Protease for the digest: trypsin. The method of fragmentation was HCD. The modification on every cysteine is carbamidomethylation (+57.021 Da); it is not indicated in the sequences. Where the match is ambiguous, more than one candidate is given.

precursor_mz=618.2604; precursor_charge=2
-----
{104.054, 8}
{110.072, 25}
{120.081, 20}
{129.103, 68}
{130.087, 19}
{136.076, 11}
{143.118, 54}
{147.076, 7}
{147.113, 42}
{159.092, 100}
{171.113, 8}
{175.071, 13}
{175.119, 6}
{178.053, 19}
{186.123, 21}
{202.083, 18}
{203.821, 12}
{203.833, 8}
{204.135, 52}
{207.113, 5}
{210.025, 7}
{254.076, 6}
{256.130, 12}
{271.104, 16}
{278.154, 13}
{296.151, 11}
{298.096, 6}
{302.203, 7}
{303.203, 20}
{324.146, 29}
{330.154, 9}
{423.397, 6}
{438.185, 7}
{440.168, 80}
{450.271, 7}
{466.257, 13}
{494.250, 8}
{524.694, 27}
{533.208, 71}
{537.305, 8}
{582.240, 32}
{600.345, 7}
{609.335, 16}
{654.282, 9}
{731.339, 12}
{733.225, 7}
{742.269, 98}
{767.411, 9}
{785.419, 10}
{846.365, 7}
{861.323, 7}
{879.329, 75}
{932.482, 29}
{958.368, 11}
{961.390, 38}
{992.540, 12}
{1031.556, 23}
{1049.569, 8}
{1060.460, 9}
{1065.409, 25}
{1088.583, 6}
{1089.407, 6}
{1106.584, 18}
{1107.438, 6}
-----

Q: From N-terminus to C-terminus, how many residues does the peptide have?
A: Number of residues: 10.

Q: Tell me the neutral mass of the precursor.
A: Result 1234.506 Da; calc: (m/z − 1.00728) × 2.

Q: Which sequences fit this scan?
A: GIWHCGSCMK
Reliability: 99%

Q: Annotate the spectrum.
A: 104.054: immonium M, 110.072: immonium H, 129.103: y1-H2O, 130.087: y1-NH3, 143.118: a2, 147.113: y1, 159.092: immonium W, 171.113: b2, 278.154: y2, 296.151: WH-CO internal, 298.096: HC internal, 324.146: WH internal, 438.185: y3, 440.168: y7++, 466.257: a4, 494.250: b4, 524.694: y8-NH3++, 533.208: y8++, 582.240: y5, 654.282: b5, 742.269: y6, 861.323: y7-H2O, 879.329: y7, 958.368: b8, 1065.409: y8, 1089.407: b9

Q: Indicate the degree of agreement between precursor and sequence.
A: Referenced to the computed m/z of 618.2596, the error is +1.4 ppm.

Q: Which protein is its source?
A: Large ribosomal subunit protein eL43 (RPL37A, P61513), residues 53 to 62.

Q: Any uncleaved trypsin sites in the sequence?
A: None were missed.